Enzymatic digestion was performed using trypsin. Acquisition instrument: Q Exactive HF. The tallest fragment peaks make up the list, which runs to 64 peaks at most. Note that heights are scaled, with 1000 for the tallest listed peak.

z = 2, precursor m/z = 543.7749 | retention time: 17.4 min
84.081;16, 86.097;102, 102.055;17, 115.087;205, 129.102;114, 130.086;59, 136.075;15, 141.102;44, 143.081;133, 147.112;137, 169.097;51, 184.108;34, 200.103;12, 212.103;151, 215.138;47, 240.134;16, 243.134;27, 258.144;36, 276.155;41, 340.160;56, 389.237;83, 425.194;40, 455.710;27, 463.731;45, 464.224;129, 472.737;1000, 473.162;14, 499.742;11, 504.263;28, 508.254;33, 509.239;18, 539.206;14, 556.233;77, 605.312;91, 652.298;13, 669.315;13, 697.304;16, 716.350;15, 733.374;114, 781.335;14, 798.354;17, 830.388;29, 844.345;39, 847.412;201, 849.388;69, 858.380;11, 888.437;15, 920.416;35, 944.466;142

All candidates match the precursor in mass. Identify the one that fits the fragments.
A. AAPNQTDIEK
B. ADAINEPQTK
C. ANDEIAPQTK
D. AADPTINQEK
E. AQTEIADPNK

Selected: A, AAPNQTDIEK.

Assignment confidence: 0.99
Fragment annotation:
y1	147.11
y2	276.16
y3	389.24
y4	504.26
y5	605.31
y6	733.37
y7	847.41
y8	944.47
y8++	472.74
y9++	508.25
b2	143.08
b3	240.13
y1-H2O	129.10
y1-NH3	130.09
y2-H2O	258.14
y6-NH3	716.35
y7-NH3	830.39
y8-H2O++	463.73
y9-NH3++	499.74
b5-H2O	464.22
a2	115.09
internal AP-CO	141.10
internal AP	169.10
internal PN-CO	184.11
internal PN	212.10
internal IE-CO	215.14
internal IE	243.13
internal PNQ	340.16
internal PNQTD	556.23
internal PNQTDI	669.32
immonium K-NH3	84.08
immonium L/I	86.10
immonium E	102.06